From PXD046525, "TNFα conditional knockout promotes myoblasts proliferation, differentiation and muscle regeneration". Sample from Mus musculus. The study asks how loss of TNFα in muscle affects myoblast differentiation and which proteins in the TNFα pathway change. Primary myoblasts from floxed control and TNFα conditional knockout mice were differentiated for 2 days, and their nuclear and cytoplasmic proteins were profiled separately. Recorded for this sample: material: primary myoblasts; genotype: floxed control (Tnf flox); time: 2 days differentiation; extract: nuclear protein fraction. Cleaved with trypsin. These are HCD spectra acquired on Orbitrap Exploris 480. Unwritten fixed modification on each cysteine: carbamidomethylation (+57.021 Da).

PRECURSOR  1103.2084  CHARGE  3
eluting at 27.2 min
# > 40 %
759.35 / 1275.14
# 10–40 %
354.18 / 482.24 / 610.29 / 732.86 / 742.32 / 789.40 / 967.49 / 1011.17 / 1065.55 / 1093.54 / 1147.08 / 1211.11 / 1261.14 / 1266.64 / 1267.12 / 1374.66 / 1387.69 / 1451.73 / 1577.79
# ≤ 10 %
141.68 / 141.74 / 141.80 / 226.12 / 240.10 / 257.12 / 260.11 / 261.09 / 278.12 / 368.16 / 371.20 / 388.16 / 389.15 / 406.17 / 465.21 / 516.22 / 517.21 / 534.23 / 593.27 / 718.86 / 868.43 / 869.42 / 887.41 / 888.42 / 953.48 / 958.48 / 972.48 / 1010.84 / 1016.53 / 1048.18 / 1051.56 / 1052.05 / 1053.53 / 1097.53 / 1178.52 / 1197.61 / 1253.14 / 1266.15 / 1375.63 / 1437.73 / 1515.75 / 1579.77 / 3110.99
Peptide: RPTEQQQPQPHHIPTSAPVYQQPQQQQM
Estimated probability: 0.90
Monoisotopic mass: 3306.5952 Da
Mass error: +2.5 ppm
Share of listed intensity explained: 78%
Bonds covered: 13 of 27
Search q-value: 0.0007
Protein match: LIM and SH3 domain protein 1 (Lasp1, Q61792)
Position in protein: 154-181
Precursor neutral mass: 3306.603 Da
Peptide ends: one end was not made by the enzyme
Fragment matches: {"1275.14": "b22 2+", "759.35": "y6", "1211.11": "b21 2+", "967.49": "b17 2+", "789.40": "b13 2+", "1065.55": "b19 2+", "1147.08": "b20 2+", "732.86": "b12 2+", "1387.69": "b24 2+", "742.32": "y6-NH3", "1577.79": "b13", "1451.73": "b25 2+", "354.18": "int(QQP)", "482.24": "int(QQQP)", "610.29": "int(PQQQQ)", "1093.54": "b9", "1266.64": "b22-NH3 2+", "1374.66": "y11", "1097.53": "precursor-NH3 3+", "388.16": "y3-H2O", "278.12": "y2", "958.48": "b17-H2O 2+", "887.41": "y7", "868.43": "b7", "1515.75": "b26 2+", "226.12": "int(QP)", "406.17": "y3", "261.09": "y2-NH3", "516.22": "y4-H2O", "389.15": "y3-NH3", "260.11": "y2-H2O", "534.23": "y4", "257.12": "int(QQ)", "517.21": "y4-NH3", "1178.52": "y9", "1579.77": "b27 2+", "1266.15": "b22-H2O 2+"}